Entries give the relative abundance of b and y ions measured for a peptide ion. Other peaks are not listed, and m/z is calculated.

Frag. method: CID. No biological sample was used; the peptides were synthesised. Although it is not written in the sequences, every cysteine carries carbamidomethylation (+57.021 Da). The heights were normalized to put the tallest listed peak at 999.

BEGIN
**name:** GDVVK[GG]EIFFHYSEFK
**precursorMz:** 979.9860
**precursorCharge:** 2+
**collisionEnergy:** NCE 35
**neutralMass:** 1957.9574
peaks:
pk 294.181 90 (y(2)+)
pk 371.193 60 (b(4)+)
pk 423.224 40 (y(3)+)
pk 428.232 10 (b(7)++)
pk 479.227 10 (y(7)++)
pk 501.766 10 (b(8)++)
pk 510.256 210 (y(4)+)
pk 575.301 10 (b(9)++)
pk 609.303 10 (y(9)++)
pk 613.330 230 (b(5)+)
pk 643.830 20 (b(10)++)
pk 673.319 340 (y(5)+)
pk 673.824 50 (y(10)++)
pk 725.362 20 (b(11)++)
pk 742.373 150 (b(6)+)
pk 794.893 589 (y(11)++)
pk 810.378 609 (y(6)+)
pk 833.399 100 (b(13)++)
pk 844.428 549 (y(12)++)
pk 855.457 270 (b(7)+)
pk 893.962 609 (y(13)++)
pk 906.933 190 (b(14)++)
pk 951.475 120 (y(14)++)
pk 957.446 689 (y(7)+)
pk 1002.525 160 (b(8)+)
pk 1104.515 999 (y(8)+)
pk 1149.594 260 (b(9)+)
pk 1217.599 500 (y(9)+)
pk 1286.653 320 (b(10)+)
pk 1346.642 759 (y(10)+)
pk 1449.716 240 (b(11)+)
pk 1536.748 80 (b(12)+)
pk 1588.779 260 (y(11)+)
pk 1665.791 240 (b(13)+)
pk 1687.848 30 (y(12)+)
pk 1812.859 60 (b(14)+)
END

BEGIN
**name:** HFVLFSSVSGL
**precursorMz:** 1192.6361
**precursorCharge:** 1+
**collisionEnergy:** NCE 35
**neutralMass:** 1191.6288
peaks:
pk 384.203 32 (b(3)+)
pk 497.287 84 (b(4)+)
pk 549.288 11 (y(6)+)
pk 644.355 315 (b(5)+)
pk 696.356 32 (y(7)+)
pk 731.388 210 (b(6)+)
pk 809.440 105 (y(8)+)
pk 818.420 200 (b(7)+)
pk 908.509 63 (y(9)+)
pk 917.488 999 (b(8)+)
pk 1004.520 747 (b(9)+)
pk 1055.577 21 (y(10)+)
pk 1061.542 389 (b(10)+)
END

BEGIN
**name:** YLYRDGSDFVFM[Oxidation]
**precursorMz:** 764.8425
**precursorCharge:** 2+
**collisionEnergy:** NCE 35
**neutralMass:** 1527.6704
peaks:
pk 313.122 450 (y(2)+)
pk 412.190 80 (y(3)+)
pk 559.258 100 (y(4)+)
pk 596.319 70 (b(4)+)
pk 608.785 40 (b(10)++)
pk 626.769 70 (y(10)++)
pk 674.285 30 (y(5)+)
pk 682.320 50 (b(11)++)
pk 683.311 40 (y(11)++)
pk 711.346 40 (b(5)+)
pk 768.367 20 (b(6)+)
pk 818.339 20 (y(7)+)
pk 855.400 60 (b(7)+)
pk 933.366 40 (y(8)+)
pk 970.427 150 (b(8)+)
pk 1089.467 40 (y(9)+)
pk 1117.495 260 (b(9)+)
pk 1216.563 999 (b(10)+)
pk 1252.530 70 (y(10)+)
pk 1363.632 360 (b(11)+)
pk 1365.614 20 (y(11)+)
END

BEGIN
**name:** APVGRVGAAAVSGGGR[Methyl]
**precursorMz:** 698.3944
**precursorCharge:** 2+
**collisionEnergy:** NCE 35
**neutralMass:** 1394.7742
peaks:
pk 246.156 10 (y(2)+)
pk 268.166 90 (b(3)+)
pk 303.178 50 (y(3)+)
pk 325.187 60 (b(4)+)
pk 354.711 90 (b(8)++)
pk 360.199 100 (y(4)+)
pk 390.230 40 (b(9)++)
pk 425.748 30 (b(10)++)
pk 447.231 200 (y(5)+)
pk 458.254 10 (y(11)++)
pk 475.283 20 (b(11)++)
pk 481.288 320 (b(5)+)
pk 518.799 60 (b(12)++)
pk 536.305 130 (y(12)++)
pk 546.299 170 (y(6)+)
pk 547.309 50 (b(13)++)
pk 564.815 190 (y(13)++)
pk 580.357 120 (b(6)+)
pk 604.331 90 (b(15)++)
pk 614.349 140 (y(14)++)
pk 617.337 260 (y(7)+)
pk 637.378 100 (b(7)+)
pk 662.876 210 (y(15)++)
pk 688.374 559 (y(8)+)
pk 708.415 90 (b(8)+)
pk 759.411 170 (y(9)+)
pk 779.452 160 (b(9)+)
pk 816.432 999 (y(10)+)
pk 850.489 360 (b(10)+)
pk 915.501 979 (y(11)+)
pk 949.558 490 (b(11)+)
pk 1036.590 160 (b(12)+)
pk 1093.611 180 (b(13)+)
pk 1128.623 20 (y(13)+)
pk 1150.633 150 (b(14)+)
pk 1207.654 430 (b(15)+)
pk 1227.692 20 (y(14)+)
END

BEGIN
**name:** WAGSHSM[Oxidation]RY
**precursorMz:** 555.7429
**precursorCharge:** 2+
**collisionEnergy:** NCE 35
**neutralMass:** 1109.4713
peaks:
pk 182.081 40 (y(1)+)
pk 258.124 170 (b(2)+)
pk 270.122 10 (b(5)++)
pk 313.638 10 (b(6)++)
pk 315.145 70 (b(3)+)
pk 338.182 60 (y(2)+)
pk 355.158 110 (y(5)++)
pk 398.674 30 (y(6)++)
pk 402.177 60 (b(4)+)
pk 427.185 999 (y(7)++)
pk 462.703 509 (y(8)++)
pk 465.206 310 (b(8)++)
pk 485.218 100 (y(3)+)
pk 539.236 240 (b(5)+)
pk 572.250 310 (y(4)+)
pk 626.268 50 (b(6)+)
pk 709.309 270 (y(5)+)
pk 773.304 30 (b(7)+)
pk 796.341 120 (y(6)+)
pk 853.362 599 (y(7)+)
pk 924.399 110 (y(8)+)
pk 929.405 20 (b(8)+)
END

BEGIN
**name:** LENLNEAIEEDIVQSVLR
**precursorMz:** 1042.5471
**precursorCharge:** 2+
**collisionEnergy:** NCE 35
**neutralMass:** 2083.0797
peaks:
pk 357.177 30 (b(3)+)
pk 387.271 30 (y(3)+)
pk 470.261 30 (b(4)+)
pk 474.303 170 (y(4)+)
pk 584.304 80 (b(5)+)
pk 602.362 270 (y(5)+)
pk 650.859 20 (y(11)++)
pk 686.378 40 (y(12)++)
pk 701.430 370 (y(6)+)
pk 713.346 100 (b(6)+)
pk 750.899 60 (y(13)++)
pk 784.384 120 (b(7)+)
pk 807.920 30 (y(14)++)
pk 814.515 170 (y(7)+)
pk 864.462 50 (y(15)++)
pk 897.468 210 (b(8)+)
pk 921.484 80 (y(16)++)
pk 929.541 360 (y(8)+)
pk 986.005 90 (y(17)++)
pk 1026.510 80 (b(9)+)
pk 1058.584 330 (y(9)+)
pk 1155.553 80 (b(10)+)
pk 1187.627 999 (y(10)+)
pk 1270.580 100 (b(11)+)
pk 1300.711 390 (y(11)+)
pk 1371.748 390 (y(12)+)
pk 1383.664 100 (b(12)+)
pk 1482.732 120 (b(13)+)
pk 1500.790 130 (y(13)+)
pk 1610.791 80 (b(14)+)
pk 1614.833 120 (y(14)+)
pk 1697.823 20 (b(15)+)
pk 1727.917 20 (y(15)+)
pk 1796.891 20 (b(16)+)
pk 1841.960 40 (y(16)+)
pk 1909.975 30 (b(17)+)
END

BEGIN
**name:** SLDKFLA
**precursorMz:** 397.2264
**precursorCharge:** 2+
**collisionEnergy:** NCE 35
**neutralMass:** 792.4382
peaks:
pk 201.123 320 (b(2)+)
pk 203.139 20 (y(2)+)
pk 316.150 30 (b(3)+)
pk 352.703 110 (b(6)++)
pk 353.710 20 (y(6)++)
pk 444.245 10 (b(4)+)
pk 478.302 30 (y(4)+)
pk 591.314 40 (b(5)+)
pk 593.329 999 (y(5)+)
pk 704.398 270 (b(6)+)
END

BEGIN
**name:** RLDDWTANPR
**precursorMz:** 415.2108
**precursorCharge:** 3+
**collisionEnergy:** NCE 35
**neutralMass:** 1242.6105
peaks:
pk 175.119 49 (y(1)+)
pk 229.130 195 (y(4)++)
pk 272.172 219 (y(2)+)
pk 279.653 317 (y(5)++)
pk 343.666 487 (b(5)++)
pk 372.693 49 (y(6)++)
pk 385.219 171 (b(3)+)
pk 386.215 634 (y(3)+)
pk 394.190 731 (b(6)++)
pk 429.709 195 (b(7)++)
pk 430.206 171 (y(7)++)
pk 457.252 999 (y(4)+)
pk 486.730 244 (b(8)++)
pk 500.246 122 (b(4)+)
pk 535.257 73 (b(9)++)
pk 558.299 439 (y(5)+)
pk 686.326 341 (b(5)+)
pk 787.373 122 (b(6)+)
END

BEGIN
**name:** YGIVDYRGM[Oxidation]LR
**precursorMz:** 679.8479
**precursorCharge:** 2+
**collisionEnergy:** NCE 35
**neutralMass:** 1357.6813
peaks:
pk 406.216 90 (y(6)++)
pk 536.250 10 (b(9)++)
pk 548.271 20 (b(5)+)
pk 569.805 20 (y(9)++)
pk 648.361 999 (y(5)+)
pk 811.424 20 (y(6)+)
pk 1184.577 10 (b(10)+)
END

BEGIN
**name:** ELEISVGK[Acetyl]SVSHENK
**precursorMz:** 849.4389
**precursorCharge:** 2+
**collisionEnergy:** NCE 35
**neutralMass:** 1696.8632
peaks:
pk 243.134 10 (b(2)+)
pk 261.156 80 (y(2)+)
pk 372.177 190 (b(3)+)
pk 390.198 50 (y(3)+)
pk 400.698 20 (y(7)++)
pk 449.748 20 (b(8)++)
pk 485.261 50 (b(4)+)
pk 493.264 20 (b(9)++)
pk 514.262 40 (y(9)++)
pk 527.257 200 (y(4)+)
pk 563.796 90 (y(10)++)
pk 572.293 70 (b(5)+)
pk 586.314 30 (b(11)++)
pk 607.312 110 (y(11)++)
pk 614.289 380 (y(5)+)
pk 654.843 70 (b(12)++)
pk 663.854 380 (y(12)++)
pk 671.361 30 (b(6)+)
pk 713.358 170 (y(6)+)
pk 719.365 130 (b(13)++)
pk 728.383 240 (b(7)+)
pk 776.386 70 (b(14)++)
pk 784.918 629 (y(14)++)
pk 800.390 480 (y(7)+)
pk 898.488 90 (b(8)+)
pk 970.495 200 (y(8)+)
pk 985.520 30 (b(9)+)
pk 1027.517 999 (y(9)+)
pk 1084.589 30 (b(10)+)
pk 1126.585 290 (y(10)+)
pk 1171.620 70 (b(11)+)
pk 1213.617 689 (y(11)+)
pk 1308.679 80 (b(12)+)
pk 1326.701 80 (y(12)+)
pk 1437.722 180 (b(13)+)
pk 1455.744 40 (y(13)+)
pk 1551.765 120 (b(14)+)
END

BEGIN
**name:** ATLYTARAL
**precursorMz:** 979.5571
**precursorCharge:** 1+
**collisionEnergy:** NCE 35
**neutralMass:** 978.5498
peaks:
pk 359.240 21 (y(3)+)
pk 430.277 74 (y(4)+)
pk 449.239 42 (b(4)+)
pk 531.325 64 (y(5)+)
pk 550.287 42 (b(5)+)
pk 621.324 42 (b(6)+)
pk 694.388 64 (y(6)+)
pk 777.425 999 (b(7)+)
pk 807.472 74 (y(7)+)
pk 848.462 361 (b(8)+)
pk 908.520 21 (y(8)+)
END

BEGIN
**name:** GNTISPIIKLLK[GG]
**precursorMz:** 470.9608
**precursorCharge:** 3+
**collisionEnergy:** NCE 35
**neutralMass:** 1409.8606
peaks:
pk 172.072 160 (b(2)+)
pk 244.166 20 (y(3)++)
pk 261.156 719 (y(1)+)
pk 273.119 120 (b(3)+)
pk 308.213 50 (y(4)++)
pk 364.755 90 (y(5)++)
pk 374.240 160 (y(2)+)
pk 386.203 80 (b(4)+)
pk 421.297 140 (y(6)++)
pk 462.779 10 (b(9)++)
pk 469.823 90 (y(7)++)
pk 487.324 100 (y(3)+)
pk 513.340 999 (y(8)++)
pk 570.288 470 (b(6)+)
pk 575.863 90 (b(11)++)
pk 615.419 140 (y(4)+)
pk 620.405 749 (y(10)++)
pk 683.372 10 (b(7)+)
pk 728.503 160 (y(5)+)
pk 796.456 10 (b(8)+)
pk 1025.672 10 (y(8)+)
END

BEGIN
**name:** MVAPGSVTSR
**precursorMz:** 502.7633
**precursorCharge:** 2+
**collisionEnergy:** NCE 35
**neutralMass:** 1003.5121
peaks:
pk 175.119 120 (y(1)+)
pk 231.116 340 (b(2)+)
pk 262.151 40 (y(2)+)
pk 302.153 519 (b(3)+)
pk 303.664 70 (y(6)++)
pk 352.190 200 (y(7)++)
pk 363.199 40 (y(3)+)
pk 387.709 799 (y(8)++)
pk 399.206 20 (b(4)+)
pk 437.243 60 (y(9)++)
pk 456.228 40 (b(5)+)
pk 462.267 100 (y(4)+)
pk 543.260 10 (b(6)+)
pk 549.299 40 (y(5)+)
pk 606.321 40 (y(6)+)
pk 642.328 10 (b(7)+)
pk 703.373 999 (y(7)+)
pk 743.376 10 (b(8)+)
pk 774.410 609 (y(8)+)
pk 830.408 40 (b(9)+)
pk 873.479 40 (y(9)+)
END

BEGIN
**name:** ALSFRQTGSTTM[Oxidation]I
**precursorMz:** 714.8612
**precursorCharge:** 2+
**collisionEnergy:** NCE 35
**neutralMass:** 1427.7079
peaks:
pk 272.160 42 (b(3)+)
pk 279.137 404 (y(2)+)
pk 380.185 319 (y(3)+)
pk 419.229 42 (b(4)+)
pk 431.233 21 (b(8)++)
pk 481.233 255 (y(4)+)
pk 505.750 21 (y(9)++)
pk 525.272 21 (b(10)++)
pk 568.265 213 (y(5)+)
pk 575.330 383 (b(5)+)
pk 579.285 85 (y(10)++)
pk 622.801 850 (y(11)++)
pk 625.286 425 (y(6)+)
pk 649.314 999 (b(12)++)
pk 679.343 64 (y(12)++)
pk 703.389 340 (b(6)+)
pk 726.334 170 (y(7)+)
pk 804.436 957 (b(7)+)
pk 854.392 170 (y(8)+)
pk 861.458 659 (b(8)+)
pk 948.490 701 (b(9)+)
pk 1010.494 191 (y(9)+)
pk 1049.537 659 (b(10)+)
pk 1150.585 829 (b(11)+)
pk 1157.562 85 (y(10)+)
pk 1244.594 170 (y(11)+)
pk 1297.620 21 (b(12)+)
END